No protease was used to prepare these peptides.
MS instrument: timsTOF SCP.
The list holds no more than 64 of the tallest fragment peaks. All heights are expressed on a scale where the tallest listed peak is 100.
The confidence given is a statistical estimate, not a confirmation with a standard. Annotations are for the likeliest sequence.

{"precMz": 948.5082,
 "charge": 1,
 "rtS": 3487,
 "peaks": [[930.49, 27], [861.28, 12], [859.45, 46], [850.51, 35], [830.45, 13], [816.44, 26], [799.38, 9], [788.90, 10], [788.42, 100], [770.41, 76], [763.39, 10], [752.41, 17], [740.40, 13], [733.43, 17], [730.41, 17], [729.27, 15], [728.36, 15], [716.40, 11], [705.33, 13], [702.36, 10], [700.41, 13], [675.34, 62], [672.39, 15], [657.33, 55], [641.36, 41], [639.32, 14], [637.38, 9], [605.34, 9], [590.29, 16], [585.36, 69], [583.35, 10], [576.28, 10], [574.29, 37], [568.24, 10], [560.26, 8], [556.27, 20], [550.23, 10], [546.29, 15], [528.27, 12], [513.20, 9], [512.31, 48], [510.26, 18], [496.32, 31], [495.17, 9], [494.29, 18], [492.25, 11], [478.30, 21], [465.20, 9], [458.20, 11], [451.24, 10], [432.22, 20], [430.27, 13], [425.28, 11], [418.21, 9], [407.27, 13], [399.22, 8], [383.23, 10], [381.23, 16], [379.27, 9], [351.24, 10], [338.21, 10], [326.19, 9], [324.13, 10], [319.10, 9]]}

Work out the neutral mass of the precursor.
Neutral mass: 947.501 Da; formula: (m/z − 1.00728) × 1.

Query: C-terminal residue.
Alanine (A)

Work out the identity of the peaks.
788.42 b7+; 770.41 b7-H2O+; 585.36 y6+; 675.34 b6+; 657.33 b6-H2O+; 859.45 b8+; 574.29 b5+; 496.32 int(PLTLA); 930.49 precursor-H2O+; 556.27 b5-H2O+; 672.39 y7+; 546.29 a5+; 425.28 int(PLTL); 399.22 int(SPLT)

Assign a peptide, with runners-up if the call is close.
1) FESPLTLAA	near certain

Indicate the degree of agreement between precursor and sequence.
Since the calculated m/z is 948.5037, the error works out to +4.8 ppm.

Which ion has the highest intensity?
The peak at m/z 788.42 is b7+: the first 7 residues (FESPLTL), charge 1+.

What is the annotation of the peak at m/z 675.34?
The peak at m/z 675.34 comes from b6+, that is, the first 6 residues (FESPLT), charge 1+.

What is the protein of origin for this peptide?
Ankyrin repeat and KH domain-containing protein 1 (ANKHD1, Q8IWZ3), residues 438 to 446; number of other genes with the same peptide: 1.